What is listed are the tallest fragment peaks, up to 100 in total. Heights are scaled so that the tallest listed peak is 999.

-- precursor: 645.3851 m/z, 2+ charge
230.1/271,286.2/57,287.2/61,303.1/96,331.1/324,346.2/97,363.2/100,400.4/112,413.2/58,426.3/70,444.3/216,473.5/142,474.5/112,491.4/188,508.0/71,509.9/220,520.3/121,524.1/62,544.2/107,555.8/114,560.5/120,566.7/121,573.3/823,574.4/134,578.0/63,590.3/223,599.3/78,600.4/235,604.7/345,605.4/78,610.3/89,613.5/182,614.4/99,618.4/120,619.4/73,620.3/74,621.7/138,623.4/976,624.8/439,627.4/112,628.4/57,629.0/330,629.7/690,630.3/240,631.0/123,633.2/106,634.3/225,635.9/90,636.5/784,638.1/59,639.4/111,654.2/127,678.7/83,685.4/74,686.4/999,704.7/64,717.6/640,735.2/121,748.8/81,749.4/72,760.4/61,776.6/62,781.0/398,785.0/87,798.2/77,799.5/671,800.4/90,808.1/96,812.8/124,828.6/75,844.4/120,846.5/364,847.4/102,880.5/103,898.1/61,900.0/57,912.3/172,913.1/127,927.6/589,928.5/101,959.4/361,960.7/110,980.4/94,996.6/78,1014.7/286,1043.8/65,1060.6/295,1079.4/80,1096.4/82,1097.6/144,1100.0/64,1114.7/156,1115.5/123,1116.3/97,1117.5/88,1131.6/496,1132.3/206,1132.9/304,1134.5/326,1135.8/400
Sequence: [TMT6plex]-TLELLQSTR
Estimated probability: 0.99
Other candidates: none found
PTMs: a TMT 6/10/11-plex tag on the N-terminus
Elemental formula: C53[13C]4H101N14[15N]O18
Calculated mass: 1288.7554 Da
Precursor mass error: +0.2 ppm
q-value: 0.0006
Stretches of unproven order: none
Ions assigned:
* 363.2 = y3
* 491.4 = y4
* 717.6 = y6
* 846.5 = y7
* 959.4 = y8
* 331.1 = b1
* 444.3 = b2
* 573.3 = b3
* 686.4 = b4
* 799.5 = b5
* 927.6 = b6
* 1014.7 = b7
* 1115.5 = b8
* 346.2 = y3-NH3
* 828.6 = y7-H2O
* 426.3 = b2-H2O
* 996.6 = b7-H2O
* 1097.6 = b8-H2O
* 303.1 = a1 or y5++
* 636.5 = prec-H2O++
* 574.4 = b3 iso1
* 800.4 = b5 iso1
* 847.4 = y7 iso1
* 928.5 = b6 iso1

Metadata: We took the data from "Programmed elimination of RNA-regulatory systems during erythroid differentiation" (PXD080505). The study's record names Homo sapiens and Mus musculus. Experimental condition: material: sorted blood reticulocytes; method: TMT multiplexed, SPS-MS3 with FAIMS; fraction: BPRP fraction 10. Peptides were produced with trypsin as the protease. These are CID spectra. Fragment tolerance: 0.5 m/z.